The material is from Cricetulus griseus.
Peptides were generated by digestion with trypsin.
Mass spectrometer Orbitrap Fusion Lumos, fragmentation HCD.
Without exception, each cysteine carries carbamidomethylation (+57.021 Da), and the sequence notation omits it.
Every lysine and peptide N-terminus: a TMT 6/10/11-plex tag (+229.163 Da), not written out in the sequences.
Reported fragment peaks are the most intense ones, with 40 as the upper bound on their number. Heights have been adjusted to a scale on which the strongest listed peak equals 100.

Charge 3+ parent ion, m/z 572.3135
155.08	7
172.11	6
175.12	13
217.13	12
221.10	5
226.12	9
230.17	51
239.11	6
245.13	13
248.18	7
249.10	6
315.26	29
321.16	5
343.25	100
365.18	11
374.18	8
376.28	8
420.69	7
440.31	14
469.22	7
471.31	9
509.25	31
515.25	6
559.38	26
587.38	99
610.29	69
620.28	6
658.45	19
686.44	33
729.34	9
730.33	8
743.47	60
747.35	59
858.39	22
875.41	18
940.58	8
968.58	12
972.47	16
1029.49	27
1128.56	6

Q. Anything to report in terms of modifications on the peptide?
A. The answer is no.

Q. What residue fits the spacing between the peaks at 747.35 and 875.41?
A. Observed difference: 128.06. Matching residue: glutamine (Q). Residue mass: 128.06.

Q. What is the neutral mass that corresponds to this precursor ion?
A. Neutral mass: 1713.919 Da; formula: (m/z − 1.00728) × 3.

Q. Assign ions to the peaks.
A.
| m/z | ion |
|---|---|
| 175.12 | y(1) +R |
| 509.25 | y(4) +GNY |
| 610.29 | y(5) +T |
| 747.35 | y(6) +H |
| 374.18 | y(6)(2+) |
| 875.41 | y(7) +Q |
| 972.47 | y(8) +P |
| 1029.49 | y(9) +G |
| 515.25 | y(9)(2+) |
| 1128.56 | y(10) +V |
| 343.25 | b(1) +L |
| 440.31 | b(2) +P |
| 587.38 | b(3) +F |
| 686.44 | b(4) +V |
| 743.47 | b(5) +G |
| 968.58 | b(7) +PQ |
| 321.16 | y(2)-NH3 |
| 729.34 | y(6)-H2O |
| 730.33 | y(6)-NH3 |
| 365.18 | y(6)-H2O(2+) |
| 858.39 | y(7)-NH3 |
| 315.26 | a(1) |
| 559.38 | a(3) |
| 658.45 | a(4) |
| 940.58 | a(7) |
| 155.08 | int GP |
| 217.13 | int PF-CO |
| 221.10 | int HT-H2O |
| 226.12 | int PQ |
| 239.11 | int HT |
| 245.13 | int PF |
| 230.17 | intact tag |

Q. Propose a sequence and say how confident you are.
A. LPFVGPQHTGNYR
Confidence: very high

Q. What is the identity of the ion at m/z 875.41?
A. m/z 875.41 is identified as y(7), representing the last 7 residues (QHTGNYR), charge 1+.